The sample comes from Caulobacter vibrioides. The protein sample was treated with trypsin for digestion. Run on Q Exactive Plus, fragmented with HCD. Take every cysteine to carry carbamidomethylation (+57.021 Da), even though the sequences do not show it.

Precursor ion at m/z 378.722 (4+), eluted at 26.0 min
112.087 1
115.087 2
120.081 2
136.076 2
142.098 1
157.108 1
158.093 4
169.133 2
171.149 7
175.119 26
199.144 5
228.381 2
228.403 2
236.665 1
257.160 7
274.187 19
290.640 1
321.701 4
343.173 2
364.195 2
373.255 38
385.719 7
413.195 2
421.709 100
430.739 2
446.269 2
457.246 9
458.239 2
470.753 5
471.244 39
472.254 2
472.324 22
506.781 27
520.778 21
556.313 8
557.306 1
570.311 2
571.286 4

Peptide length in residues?
Peptide length = 13 residues.

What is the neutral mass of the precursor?
Evaluating 4 × (m/z − 1.00728) gives 1510.859 Da.

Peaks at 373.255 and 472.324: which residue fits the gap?
Measured gap 99.069 versus residue mass 99.068: a match to valine (V).

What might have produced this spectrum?
RGELDRDVVVVVR [high]

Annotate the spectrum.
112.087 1 immonium R-NH3
115.087 2 unknown
120.081 2 unknown
136.076 2 unknown
142.098 1 unknown
157.108 1 y1-H2O
158.093 4 y1-NH3
169.133 2 unknown
171.149 7 int VV-CO
175.119 26 y1
199.144 5 int VV
228.381 2 unknown
228.403 2 unknown
236.665 1 y4(2+)
257.160 7 y2-NH3
274.187 19 y2
290.640 1 unknown
321.701 4 unknown
343.173 2 b3
364.195 2 b6(2+)
373.255 38 y3
385.719 7 unknown
413.195 2 b7-NH3(2+)
421.709 100 b7(2+)
430.739 2 unknown
446.269 2 unknown
457.246 9 unknown
458.239 2 unknown
470.753 5 unknown
471.244 39 b8(2+)
472.254 2 unknown
472.324 22 y4
506.781 27 unknown
520.778 21 b9(2+)
556.313 8 unknown
557.306 1 unknown
570.311 2 b10(2+)
571.286 4 b5

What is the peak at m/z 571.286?
The peak at m/z 571.286 comes from b5, that is, the first 5 residues (RGELD), charge 1+.